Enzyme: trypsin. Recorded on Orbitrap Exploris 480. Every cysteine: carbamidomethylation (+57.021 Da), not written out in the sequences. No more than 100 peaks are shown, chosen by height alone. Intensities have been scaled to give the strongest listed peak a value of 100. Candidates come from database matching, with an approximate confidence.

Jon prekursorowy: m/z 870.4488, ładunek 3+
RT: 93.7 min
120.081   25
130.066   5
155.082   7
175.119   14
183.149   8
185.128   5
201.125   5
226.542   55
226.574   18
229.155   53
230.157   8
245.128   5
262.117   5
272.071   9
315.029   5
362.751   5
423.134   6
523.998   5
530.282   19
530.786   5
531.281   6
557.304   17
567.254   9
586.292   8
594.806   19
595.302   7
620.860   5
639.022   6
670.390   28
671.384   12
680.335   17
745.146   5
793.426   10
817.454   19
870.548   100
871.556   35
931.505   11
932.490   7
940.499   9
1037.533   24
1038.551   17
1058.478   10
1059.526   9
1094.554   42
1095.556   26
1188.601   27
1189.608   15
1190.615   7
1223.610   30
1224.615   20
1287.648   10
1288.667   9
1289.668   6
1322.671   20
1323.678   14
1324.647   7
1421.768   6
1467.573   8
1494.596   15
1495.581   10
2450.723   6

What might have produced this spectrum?
RATVEIFNQEVVEGPFLLNYDR
Chance of being right: 0.99

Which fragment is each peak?
F immonium (120.081), internal-GP (155.082), y_1 (175.119), internal-TV (201.125), internal-PF (245.128), internal-FN (262.117), b_9^2+ (530.282), b_9^2+ M+1 (530.786), b_5 (557.304), y_4 (567.254), b_10-17^2+ (586.292), b_10^2+ (594.806), b_10^2+ M+1 (595.302), b_6 (670.390), y_5 (680.335), y_6 (793.426), b_7 (817.454), b_8 (931.505), y_7 (940.499), y_8 (1037.533), y_9 (1094.554), y_9 M+1 (1095.556), b_10 (1188.601), b_10 M+1 (1189.608), b_10 M+2 (1190.615), y_10 (1223.610), y_10 M+1 (1224.615), b_11 (1287.648), y_11 (1322.671), y_11 M+1 (1323.678), y_12 (1421.768)

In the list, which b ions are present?
b5, b6, b7, b8, b9, b10 and b11.

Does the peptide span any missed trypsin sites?
Yes, 1: after R1.

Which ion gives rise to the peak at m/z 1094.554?
The signal at m/z 1094.554 corresponds to y_9, namely the last 9 residues (GPFLLNYDR), charge 1+.

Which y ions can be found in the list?
y1, y4, y5, y6, y7, y8, y9, y10, y11 and y12.